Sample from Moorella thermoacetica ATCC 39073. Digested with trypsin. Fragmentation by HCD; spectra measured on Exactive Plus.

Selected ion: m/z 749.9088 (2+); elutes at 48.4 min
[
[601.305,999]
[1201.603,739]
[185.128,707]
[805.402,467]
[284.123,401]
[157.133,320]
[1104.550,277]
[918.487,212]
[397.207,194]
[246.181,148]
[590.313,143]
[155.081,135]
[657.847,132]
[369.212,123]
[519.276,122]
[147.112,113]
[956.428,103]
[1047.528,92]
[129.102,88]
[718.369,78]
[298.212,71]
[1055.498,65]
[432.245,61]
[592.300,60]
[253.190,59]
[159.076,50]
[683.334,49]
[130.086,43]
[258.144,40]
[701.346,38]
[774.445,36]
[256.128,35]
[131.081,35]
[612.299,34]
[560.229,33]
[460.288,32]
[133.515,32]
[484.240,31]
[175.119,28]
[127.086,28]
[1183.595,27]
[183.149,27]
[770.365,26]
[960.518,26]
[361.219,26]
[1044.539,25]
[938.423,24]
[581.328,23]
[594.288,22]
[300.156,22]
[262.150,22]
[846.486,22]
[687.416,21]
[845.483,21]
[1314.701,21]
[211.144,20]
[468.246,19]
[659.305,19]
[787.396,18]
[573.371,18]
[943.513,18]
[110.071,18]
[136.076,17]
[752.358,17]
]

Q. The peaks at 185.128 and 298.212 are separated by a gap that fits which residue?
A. Measured gap 113.084 versus residue mass 113.084: a match to leucine or isoleucine (L/I).

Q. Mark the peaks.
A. 147.112: y1 +K; 246.181: y2 +V; 432.245: y4 +GE; 519.276: y5 +S; 590.313: y6 +A; 718.369: y7 +Q; 805.402: y8 +S; 918.487: y9 +I; 1047.528: y10 +E; 1104.550: y11 +G; 1201.603: y12 +P; 601.305: y12++; 657.847: y13++ +L; 185.128: b2 +AL; 298.212: b3 +L; 581.328: b6 +PGE; 129.102: y1-H2O; 130.086: y1-NH3; 701.346: y7-NH3; 787.396: y8-H2O; 1183.595: y12-H2O; 592.300: y12-H2O++; 157.133: a2; 127.086: PG-CO internal; 155.081: PG internal; 183.149: LP-CO internal; 211.144: LP internal; 284.123: PGE internal; 300.156: GEI internal; 397.207: LPGE internal; 484.240: PGEIS internal; 612.299: PGEISQ internal

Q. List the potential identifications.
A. {"ALLPGEISQASGEVK": "99%"}
Likely interfering peptide: SAVANAEHNYDLDASNLVVSR, charge 3, m/z 749.03; its peaks: 159.076: b2; 175.119: y1; 258.144: b3; 262.150: y2; 361.219: y3; 460.288: y4; 573.371: y5; 687.416: y6; 774.445: y7; 845.483: y8